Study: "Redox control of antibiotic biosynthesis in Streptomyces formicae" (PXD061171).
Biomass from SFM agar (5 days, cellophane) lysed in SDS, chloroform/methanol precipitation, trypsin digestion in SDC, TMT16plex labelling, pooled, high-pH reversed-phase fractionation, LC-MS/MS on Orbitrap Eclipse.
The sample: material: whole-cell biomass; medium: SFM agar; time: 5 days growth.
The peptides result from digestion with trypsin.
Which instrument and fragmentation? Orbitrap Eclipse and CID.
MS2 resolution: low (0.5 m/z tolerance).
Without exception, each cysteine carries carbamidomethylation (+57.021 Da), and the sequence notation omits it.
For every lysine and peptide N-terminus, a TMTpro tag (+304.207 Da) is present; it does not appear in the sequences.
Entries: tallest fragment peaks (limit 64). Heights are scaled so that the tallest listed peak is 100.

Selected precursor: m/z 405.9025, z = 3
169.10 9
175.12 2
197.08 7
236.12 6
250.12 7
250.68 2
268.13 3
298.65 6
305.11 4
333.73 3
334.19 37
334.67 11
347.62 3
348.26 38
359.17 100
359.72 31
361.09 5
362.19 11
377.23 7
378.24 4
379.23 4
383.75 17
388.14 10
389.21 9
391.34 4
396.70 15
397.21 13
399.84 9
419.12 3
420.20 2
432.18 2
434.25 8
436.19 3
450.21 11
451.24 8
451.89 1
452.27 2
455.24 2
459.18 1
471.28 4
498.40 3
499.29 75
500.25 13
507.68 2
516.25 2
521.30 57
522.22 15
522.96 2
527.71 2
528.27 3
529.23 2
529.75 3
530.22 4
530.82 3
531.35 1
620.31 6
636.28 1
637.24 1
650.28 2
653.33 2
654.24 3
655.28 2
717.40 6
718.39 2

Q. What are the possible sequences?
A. GHPVAAFGR
Assignment confidence: 0.99

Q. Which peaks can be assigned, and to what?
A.
450.21,y(4)
620.31,y(6)
717.40,y(7)
359.17,y(7)^2
362.19,b(1)
499.29,b(2)
250.12,b(2)^2
298.65,b(3)^2
348.26,b(4)^2
383.75,b(5)^2
334.19,a(1)
471.28,a(2)
521.30,y(5) or b(8)^2
399.84,precursor-H2O^3
500.25,b(2) isotope
718.39,y(7) isotope

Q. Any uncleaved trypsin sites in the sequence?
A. Count: 0.